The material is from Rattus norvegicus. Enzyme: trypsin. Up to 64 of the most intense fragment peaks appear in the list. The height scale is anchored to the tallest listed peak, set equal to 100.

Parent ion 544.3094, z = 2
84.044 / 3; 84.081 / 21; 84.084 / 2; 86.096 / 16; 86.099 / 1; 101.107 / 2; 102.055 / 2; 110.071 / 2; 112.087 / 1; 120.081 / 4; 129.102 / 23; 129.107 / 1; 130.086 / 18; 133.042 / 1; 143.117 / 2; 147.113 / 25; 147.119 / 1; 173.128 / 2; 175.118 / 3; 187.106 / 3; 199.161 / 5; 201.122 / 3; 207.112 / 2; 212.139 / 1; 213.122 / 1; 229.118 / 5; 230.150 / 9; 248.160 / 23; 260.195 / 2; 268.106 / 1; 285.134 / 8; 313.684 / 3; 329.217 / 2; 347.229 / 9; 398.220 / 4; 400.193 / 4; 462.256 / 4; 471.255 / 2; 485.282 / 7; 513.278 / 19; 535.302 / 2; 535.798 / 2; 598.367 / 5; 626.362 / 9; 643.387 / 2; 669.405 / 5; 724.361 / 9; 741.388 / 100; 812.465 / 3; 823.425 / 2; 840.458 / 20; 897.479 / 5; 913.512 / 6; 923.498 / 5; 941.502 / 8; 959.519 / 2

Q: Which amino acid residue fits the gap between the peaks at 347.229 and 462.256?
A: The step is 115.027; aspartate (D) has residue mass 115.027 and matches it.

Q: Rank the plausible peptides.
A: RENIIDVTK
Assignment confidence: 99%

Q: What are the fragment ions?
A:
147.113: y(1) +K
248.160: y(2) +T
347.229: y(3) +V
462.256: y(4) +D
400.193: b(3) +REN
513.278: b(4) +I
626.362: b(5) +I
313.684: b(5)^2+
741.388: b(6) +D
840.458: b(7) +V
941.502: b(8) +T
471.255: b(8)^2+
129.102: y(1)-H2O
130.086: y(1)-NH3
230.150: y(2)-H2O
329.217: y(3)-H2O
724.361: b(6)-NH3
823.425: b(7)-NH3
923.498: b(8)-H2O
485.282: a(4)
598.367: a(5)
812.465: a(7)
913.512: a(8)
535.302: prec-H2O^2+
535.798: prec-NH3^2+
173.128: int. VT-CO
201.122: int. VT
229.118: int. ID
84.044: immonium E-H2O
84.081: immonium K-NH3
86.096: immonium L/I
101.107: immonium K
102.055: immonium E
112.087: immonium R-NH3

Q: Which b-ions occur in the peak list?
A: b3, b4, b5, b6, b7 and b8.

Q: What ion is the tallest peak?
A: mz=741.388; ion=b(6); description=the first 6 residues (RENIID), charge 1+